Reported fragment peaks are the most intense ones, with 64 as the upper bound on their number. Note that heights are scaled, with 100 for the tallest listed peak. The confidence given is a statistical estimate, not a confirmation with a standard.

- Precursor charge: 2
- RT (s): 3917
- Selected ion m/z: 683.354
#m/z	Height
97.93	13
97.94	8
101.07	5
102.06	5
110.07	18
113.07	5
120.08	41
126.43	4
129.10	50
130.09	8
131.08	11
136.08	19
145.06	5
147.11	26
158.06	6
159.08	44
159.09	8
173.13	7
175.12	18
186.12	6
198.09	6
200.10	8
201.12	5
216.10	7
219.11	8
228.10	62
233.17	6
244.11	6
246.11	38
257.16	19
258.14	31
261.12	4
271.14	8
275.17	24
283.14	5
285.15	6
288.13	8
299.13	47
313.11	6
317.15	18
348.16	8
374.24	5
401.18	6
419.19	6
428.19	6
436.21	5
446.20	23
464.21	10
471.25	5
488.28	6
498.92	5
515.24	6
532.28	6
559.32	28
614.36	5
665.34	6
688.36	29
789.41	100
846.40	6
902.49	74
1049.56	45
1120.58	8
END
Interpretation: TGSAFLTEANVQK (very high)
Modifications: none
Chemical formula: C59H96N16O21
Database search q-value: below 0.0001
Source protein: ABC1 atypical kinase-like domain-containing protein (NEMVEDRAFT_v1g110027, A7S9I4)
Residues: 54-66
Explained peaks: 789.41 [y7], 902.49 [y8], 228.10 [b3-H2O], 129.10 [y1-H2O], 299.13 [b4-H2O], 1049.56 [y9], 159.08 [b2], 120.08 [imm(F)], 246.11 [b3], 258.14 [y2-NH3], 688.36 [y6], 559.32 [y5], 147.11 [y1], 275.17 [y2], 446.20 [b5-H2O], 257.16 [y2-H2O], 317.15 [b4], 131.08 [a2], 464.21 [b5], 219.11 [AF internal], 130.09 [y1-NH3], 216.10 [GSA internal], 488.28 [y4], 285.15 [ANV internal], 198.09 [GSA-H2O internal], 102.06 [imm(E)], 101.07 [imm(Q)], 145.06 [GS internal], 374.24 [y3], 471.25 [y4-NH3]

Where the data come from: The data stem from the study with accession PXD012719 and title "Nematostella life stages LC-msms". Organism: Nematostella vectensis. Protease for the digest: trypsin. Peptides were fragmented with HCD and the spectra were recorded on Q Exactive.